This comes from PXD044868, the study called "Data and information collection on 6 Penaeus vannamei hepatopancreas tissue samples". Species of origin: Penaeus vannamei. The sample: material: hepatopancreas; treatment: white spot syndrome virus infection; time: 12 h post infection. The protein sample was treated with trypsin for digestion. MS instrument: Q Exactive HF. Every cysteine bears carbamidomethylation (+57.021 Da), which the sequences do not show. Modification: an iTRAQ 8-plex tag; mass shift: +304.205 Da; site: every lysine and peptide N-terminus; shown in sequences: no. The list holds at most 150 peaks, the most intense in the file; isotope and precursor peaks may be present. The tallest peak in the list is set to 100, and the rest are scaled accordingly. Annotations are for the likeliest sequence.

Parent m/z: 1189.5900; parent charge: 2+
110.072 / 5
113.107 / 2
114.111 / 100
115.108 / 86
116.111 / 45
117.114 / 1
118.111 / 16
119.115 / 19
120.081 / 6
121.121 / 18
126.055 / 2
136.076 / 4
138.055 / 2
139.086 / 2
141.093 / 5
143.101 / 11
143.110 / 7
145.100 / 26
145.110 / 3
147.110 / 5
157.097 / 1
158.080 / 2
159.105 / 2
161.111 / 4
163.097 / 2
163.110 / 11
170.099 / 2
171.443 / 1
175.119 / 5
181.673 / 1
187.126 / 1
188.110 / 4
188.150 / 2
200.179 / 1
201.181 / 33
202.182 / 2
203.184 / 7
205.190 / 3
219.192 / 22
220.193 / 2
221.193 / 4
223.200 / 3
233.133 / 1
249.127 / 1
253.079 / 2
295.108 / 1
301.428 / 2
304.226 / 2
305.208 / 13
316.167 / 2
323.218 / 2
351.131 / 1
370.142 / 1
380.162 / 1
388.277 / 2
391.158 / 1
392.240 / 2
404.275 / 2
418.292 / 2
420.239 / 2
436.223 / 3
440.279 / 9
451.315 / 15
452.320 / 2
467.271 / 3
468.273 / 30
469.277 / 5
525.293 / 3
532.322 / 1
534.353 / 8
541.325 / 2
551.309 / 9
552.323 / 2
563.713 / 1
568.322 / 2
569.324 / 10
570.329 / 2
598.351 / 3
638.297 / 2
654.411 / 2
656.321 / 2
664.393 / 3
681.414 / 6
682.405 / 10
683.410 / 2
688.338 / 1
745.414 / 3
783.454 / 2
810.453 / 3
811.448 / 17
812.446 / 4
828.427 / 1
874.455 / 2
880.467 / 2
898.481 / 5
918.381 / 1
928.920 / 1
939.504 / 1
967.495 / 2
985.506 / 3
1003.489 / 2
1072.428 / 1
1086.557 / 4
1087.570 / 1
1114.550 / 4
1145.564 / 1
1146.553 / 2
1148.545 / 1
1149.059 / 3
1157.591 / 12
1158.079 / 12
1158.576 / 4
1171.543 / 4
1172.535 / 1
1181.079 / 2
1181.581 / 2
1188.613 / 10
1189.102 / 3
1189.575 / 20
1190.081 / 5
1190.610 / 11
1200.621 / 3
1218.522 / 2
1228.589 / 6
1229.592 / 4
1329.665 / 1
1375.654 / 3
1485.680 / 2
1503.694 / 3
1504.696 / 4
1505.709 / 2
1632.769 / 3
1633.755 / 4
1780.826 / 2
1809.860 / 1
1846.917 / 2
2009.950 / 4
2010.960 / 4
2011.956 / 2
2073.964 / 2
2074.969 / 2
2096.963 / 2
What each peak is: tag reporter (113.107) | tag reporter (114.111) | tag reporter (115.108) | tag reporter (116.111) | tag reporter (117.114) | tag reporter (118.111) | tag reporter (119.115) | tag reporter (121.121) | immonium Y (136.076) | cleaved tag (305.208) | int ENF (391.158) | a1 (440.279) | y1 (451.315) | y1 isotope (452.320) | b1 (468.273) | b1 isotope (469.277) | y2-64 (534.353) | a2 (541.325) | b2-18 (551.309) | b2 (569.324) | b2 isotope (570.329) | y2 (598.351) | a3 (654.411) | b3-18 (664.393) | y3-64 (681.414) | b3 (682.405) | b3 isotope (683.410) | y8-18^2 (688.338) | y3 (745.414) | a4 (783.454) | b4 (811.448) | b4 isotope (812.446) | y4 (874.455) | b5-18 (880.467) | b5 (898.481) | y5-64 (939.504) | b6-18 (967.495) | b6 (985.506) | y5 (1003.489) | a7 (1086.557) | b7 (1114.550) | p-17^2 (1181.079) | p-17^2 isotope (1181.581) | p^2 (1189.575) | p^2 isotope (1190.081) | b8 (1228.589) | b8 isotope (1229.592) | b9 (1375.654) | b10 (1504.696) | b10 isotope (1505.709) | y11-64 (1632.769) | b11 (1633.755) | b12 (1780.826) | y12 (1809.860)
Ranked matches:
* YTLESSENFEEFM[Oxidation]K	0.99
PTMs: oxidation on M13
Molecular formula: C92[13C]14H160N22[15N]2O35S
Mass error: +1.9 ppm
Intensity explained: 61%
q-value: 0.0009
Precursor neutral mass: 2377.165 Da